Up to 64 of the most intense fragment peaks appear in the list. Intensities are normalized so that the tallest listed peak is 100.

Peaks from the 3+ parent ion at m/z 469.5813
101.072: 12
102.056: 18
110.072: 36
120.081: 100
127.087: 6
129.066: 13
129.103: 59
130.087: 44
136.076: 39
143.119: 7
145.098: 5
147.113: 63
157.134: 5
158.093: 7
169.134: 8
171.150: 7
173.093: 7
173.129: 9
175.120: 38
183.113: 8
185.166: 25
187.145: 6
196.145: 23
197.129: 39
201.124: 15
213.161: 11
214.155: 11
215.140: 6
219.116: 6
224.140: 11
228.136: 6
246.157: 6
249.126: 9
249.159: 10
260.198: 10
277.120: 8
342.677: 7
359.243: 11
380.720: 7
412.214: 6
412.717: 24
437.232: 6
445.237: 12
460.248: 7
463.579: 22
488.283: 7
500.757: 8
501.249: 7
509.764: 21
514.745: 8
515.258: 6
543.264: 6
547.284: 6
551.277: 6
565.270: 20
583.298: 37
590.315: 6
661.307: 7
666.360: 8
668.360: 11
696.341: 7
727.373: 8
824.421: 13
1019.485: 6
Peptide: QIFEENRETLK
Confidence: near certain
Not ruled out: -
Modifications: none
Molecular formula: C61H99N17O21
Theoretical neutral mass: 1405.7201 Da
Matched intensity: 48%
Cleavages seen: 6 of 10
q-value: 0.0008
Protein match: Transmembrane protein 208 (TMEM208, Q9BTX3)
Protein positions: 14-24
Protein's organism: Homo sapiens
Precursor neutral mass: 1405.722 Da
Interpreted peaks: 101.07: a1, 102.06: imm(E), 120.08: imm(F), 129.10: y1-H2O, 130.09: y1-NH3, 147.11: y1, 214.16: a2, 224.14: b2-H2O, 260.20: y2, 380.72: y6++, 445.24: y7++, 463.58: precursor-H2O+++, 500.76: y8-H2O++, 501.25: y8-NH3++, 509.76: y8++, 514.75: b8-H2O++, 565.27: b9-H2O++, 583.30: y9++

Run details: Source species: Homo sapiens. Sample conditions: strain: U-2 OS; material: cells. The proteins had been digested by trypsin. These are HCD spectra acquired on Q Exactive HF.